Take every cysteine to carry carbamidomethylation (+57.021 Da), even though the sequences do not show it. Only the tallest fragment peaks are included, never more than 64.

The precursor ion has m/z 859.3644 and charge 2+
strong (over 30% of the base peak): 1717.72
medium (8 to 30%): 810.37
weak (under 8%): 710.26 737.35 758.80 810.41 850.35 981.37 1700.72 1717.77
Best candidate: RRDS(ph)DGVDGFEAEGK 0.60
Fragment annotation: b5 at 710.26; y7 at 737.35; parent-H3PO4++ at 810.37; parent-H2O++ at 850.35; b8 at 981.37; parent at 1717.72

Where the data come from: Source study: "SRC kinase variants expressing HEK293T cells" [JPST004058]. The origin of the sample is Homo sapiens. Recorded for this sample: strain: HEK293T; material: cell lysate; extract: TiO2 phosphopeptide enrichment. Digestion protease: trypsin.